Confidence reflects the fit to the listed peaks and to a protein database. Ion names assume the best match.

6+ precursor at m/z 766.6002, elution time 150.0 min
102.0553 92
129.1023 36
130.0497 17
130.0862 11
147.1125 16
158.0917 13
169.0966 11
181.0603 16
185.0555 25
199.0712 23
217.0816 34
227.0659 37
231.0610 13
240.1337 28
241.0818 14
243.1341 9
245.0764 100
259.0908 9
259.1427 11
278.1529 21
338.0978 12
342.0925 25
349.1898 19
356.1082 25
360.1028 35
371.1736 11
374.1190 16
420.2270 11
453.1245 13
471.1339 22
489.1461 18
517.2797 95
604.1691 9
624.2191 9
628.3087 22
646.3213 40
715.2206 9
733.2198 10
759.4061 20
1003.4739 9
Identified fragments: y1 = 147.1125 | y2 = 278.1529 | y3 = 349.1898 | y4 = 420.2270 | y5 = 517.2797 | y5++ = 259.1427 | y6 = 646.3213 | y7 = 759.4061 | y9 = 1003.4739 | y1-H2O = 129.1023 | y1-NH3 = 130.0862 | y6-H2O = 628.3087 | a2 = 158.0917 | internal PAA = 240.1337 | internal EDD-H2O = 342.0925 | internal DEE-H2O = 356.1082 | internal EDD = 360.1028 | internal PAAM = 371.1736 | internal DEE = 374.1190 | internal EEDD = 489.1461 | immonium E = 102.0553
Assignment: NAKKEDS(ph)DEEEDDDS(ph)EEDEEDDEDEDEDEDEIEPAAMK with an M+2 precursor
ID confidence: 55%
Other candidates: N(deam)AKKEDS(ph)DEEEDDDS(ph)EEDEEDDEDEDEDEDEIEPAAMK with an M+1 precursor, 5%
Deamidation and a 13C precursor both add about 1 Da.

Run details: Sample organism: Homo sapiens. Protein cleavage by trypsin. Fragmentation was carried out by HCD, with Q Exactive Plus as the instrument.